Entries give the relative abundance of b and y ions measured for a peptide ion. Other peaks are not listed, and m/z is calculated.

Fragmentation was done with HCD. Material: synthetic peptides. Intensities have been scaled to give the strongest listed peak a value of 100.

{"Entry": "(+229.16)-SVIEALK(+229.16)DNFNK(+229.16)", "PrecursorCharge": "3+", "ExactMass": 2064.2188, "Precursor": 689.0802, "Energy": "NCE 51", "masses": [317.202, 376.276, 416.271, 490.319, 529.355, 637.387, 657.905, 658.397, 729.434, 751.430, 842.518, 866.457], "heights": [100, 22, 70, 15, 37, 7, 2, 64, 31, 8, 6, 5], "ann": ["b1", "y1", "b2", "y2", "b3", "y3", "b8^2", "b4", "b5", "y4", "b6", "y5"]}

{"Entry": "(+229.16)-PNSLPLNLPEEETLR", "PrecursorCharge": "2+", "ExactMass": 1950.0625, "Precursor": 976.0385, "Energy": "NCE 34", "masses": [175.119, 288.203, 389.251, 441.266, 518.293, 528.298, 641.382, 647.336, 738.435, 851.519, 873.431, 965.562, 986.515, 1078.646, 1100.558, 1213.642, 1304.741, 1310.695, 1423.779, 1433.784, 1510.811, 1562.826], "heights": [32, 5, 18, 21, 17, 65, 100, 21, 5, 10, 27, 20, 10, 26, 7, 3, 3, 54, 5, 2, 4, 2], "ann": ["y1", "y2", "y3", "b2", "y4", "b3", "b4", "y5", "b5", "b6", "y7", "b7", "y8", "b8", "y9", "y10", "b10", "y11", "y12", "b11", "y13", "b12"]}

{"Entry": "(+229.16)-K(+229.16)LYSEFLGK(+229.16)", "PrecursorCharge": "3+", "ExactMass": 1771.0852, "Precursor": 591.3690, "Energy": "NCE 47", "masses": [294.218, 350.760, 376.276, 432.291, 433.297, 475.807, 540.329, 546.381, 587.428, 613.863, 693.450, 700.512, 822.492, 863.576, 909.524, 950.608, 1072.588, 1079.650, 1185.672, 1226.719], "heights": [50, 30, 29, 41, 100, 28, 44, 35, 26, 8, 14, 10, 6, 5, 8, 5, 5, 10, 3, 3], "ann": ["b1^2", "b2^2", "y1", "b3^2", "y2", "b4^2", "b5^2", "y3", "b1", "b6^2", "y4", "b2", "y5", "b3", "y6", "b4", "y7", "b5", "y8", "b6"]}

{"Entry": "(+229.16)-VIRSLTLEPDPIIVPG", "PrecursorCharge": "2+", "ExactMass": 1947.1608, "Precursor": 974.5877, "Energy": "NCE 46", "masses": [173.092, 272.160, 329.239, 442.323, 571.361, 598.424, 619.887, 677.401, 685.456, 725.927, 798.540, 899.588, 1012.672, 1141.714, 1238.767, 1353.794], "heights": [100, 5, 28, 13, 65, 7, 12, 88, 2, 12, 2, 6, 7, 22, 1, 38], "ann": ["y2", "y3", "b1", "b2", "b8^2", "b3", "b9^2", "b10^2", "b4", "b11^2", "b5", "b6", "b7", "b8", "b9", "b10"]}

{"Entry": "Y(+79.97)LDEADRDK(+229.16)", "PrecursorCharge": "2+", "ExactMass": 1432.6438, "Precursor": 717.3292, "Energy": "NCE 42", "masses": [357.121, 376.276, 381.719, 417.238, 472.148, 481.759, 491.303, 539.272, 943.356, 1058.383], "heights": [24, 68, 8, 38, 9, 100, 42, 20, 9, 15], "ann": ["b2", "y1", "y4^2", "y5^2", "b3", "y6^2", "y2", "y7^2", "b7", "b8"]}

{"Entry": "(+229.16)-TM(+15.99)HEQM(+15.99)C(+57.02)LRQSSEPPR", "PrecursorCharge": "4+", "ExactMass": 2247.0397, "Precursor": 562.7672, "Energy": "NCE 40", "masses": [175.119, 185.116, 272.172, 308.160, 331.218, 369.224, 372.681, 436.710, 478.253, 478.749, 498.267, 535.291, 545.252, 585.299, 615.312, 672.331, 688.824, 744.355, 752.853, 800.390, 817.375], "heights": [37, 3, 8, 16, 25, 100, 9, 4, 25, 8, 8, 11, 1, 12, 30, 13, 3, 6, 4, 14, 3], "ann": ["y1", "y3^2", "y2", "b3^2", "b1", "y3", "b4^2", "b5^2", "b2", "y8^2", "y4", "y9^2", "y13^3", "y5", "b3", "y6", "y11^2", "b4", "y12^2", "y7", "y13^2"]}

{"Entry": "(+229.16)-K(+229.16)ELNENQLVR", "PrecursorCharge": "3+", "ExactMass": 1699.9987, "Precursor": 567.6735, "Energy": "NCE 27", "masses": [175.119, 274.187, 294.218, 358.739, 387.271, 415.281, 472.302, 515.330, 536.824, 593.845, 629.373, 657.875, 714.417, 758.416, 763.951, 872.458, 985.543, 1114.585], "heights": [100, 6, 19, 77, 3, 35, 29, 4, 56, 31, 22, 79, 77, 6, 57, 16, 12, 3], "ann": ["y1", "y2", "b1^2", "b2^2", "y3", "b3^2", "b4^2", "y4", "b5^2", "b6^2", "y5", "b7^2", "b8^2", "y6", "b9^2", "y7", "y8", "y9"]}

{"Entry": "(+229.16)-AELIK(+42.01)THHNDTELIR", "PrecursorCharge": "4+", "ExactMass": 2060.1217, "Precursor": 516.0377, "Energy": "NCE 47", "masses": [175.119, 288.203, 301.207, 401.287, 430.250, 499.257, 530.330, 543.334, 631.377, 656.418, 746.404, 826.524, 860.447, 997.506], "heights": [29, 9, 29, 14, 100, 3, 7, 33, 12, 7, 3, 2, 7, 6], "ann": ["y1", "y2", "b1", "y3", "b2", "y8^2", "y4", "b3", "y5", "b4", "y6", "b5", "y7", "y8"]}

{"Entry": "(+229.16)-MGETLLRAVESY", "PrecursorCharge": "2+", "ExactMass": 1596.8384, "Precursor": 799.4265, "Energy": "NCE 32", "masses": [182.081, 269.113, 361.211, 398.156, 418.232, 515.799, 547.275, 551.318, 600.852, 648.322, 665.374, 708.890, 724.362, 761.406, 837.446, 874.491, 950.531, 1051.578, 1180.621, 1200.697, 1237.642, 1329.740], "heights": [11, 13, 24, 4, 5, 34, 25, 10, 18, 14, 100, 43, 8, 43, 8, 24, 10, 43, 6, 5, 61, 4], "ann": ["y1", "y2", "b1", "y3", "b2", "b7^2", "b3", "b8^2", "b9^2", "b4", "b10^2", "b11^2", "y6", "b5", "y7", "b6", "y8", "y9", "y10", "b9", "y11", "b10"]}

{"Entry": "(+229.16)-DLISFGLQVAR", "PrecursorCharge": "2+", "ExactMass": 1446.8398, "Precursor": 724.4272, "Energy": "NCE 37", "masses": [175.119, 246.156, 345.197, 458.281, 473.283, 571.365, 586.367, 643.389, 658.397, 790.457, 805.466, 862.487, 877.489, 975.571, 990.573, 1103.657, 1202.698, 1273.735], "heights": [66, 9, 100, 71, 5, 49, 4, 19, 38, 18, 17, 80, 64, 41, 42, 87, 12, 15], "ann": ["y1", "y2", "b1", "b2", "y4", "b3", "y5", "y6", "b4", "y7", "b5", "b6", "y8", "b7", "y9", "y10", "b9", "b10"]}

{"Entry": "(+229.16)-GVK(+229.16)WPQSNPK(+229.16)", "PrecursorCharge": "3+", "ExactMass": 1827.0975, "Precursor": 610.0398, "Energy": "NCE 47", "masses": [237.168, 287.192, 372.263, 376.276, 386.260, 465.302, 473.328, 513.829, 577.858, 621.374, 674.403, 678.395, 743.518, 771.464, 802.462, 899.515, 929.597, 1085.594], "heights": [4, 31, 27, 36, 38, 18, 100, 1, 10, 1, 15, 2, 19, 3, 4, 18, 3, 2], "ann": ["y2^2", "b1", "b3^2", "y1", "b2", "b4^2", "y2", "b5^2", "b6^2", "b7^2", "y4", "b8^2", "b3", "y9^2", "y5", "y6", "b4", "y7"]}

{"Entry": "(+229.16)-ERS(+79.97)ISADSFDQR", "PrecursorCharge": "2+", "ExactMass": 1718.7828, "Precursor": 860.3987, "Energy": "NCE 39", "masses": [175.119, 303.178, 359.213, 515.314, 565.273, 652.305, 925.401, 1038.485], "heights": [23, 100, 9, 9, 1, 22, 4, 3], "ann": ["y1", "y2", "b1", "b2", "y4", "y5", "y8", "y9"]}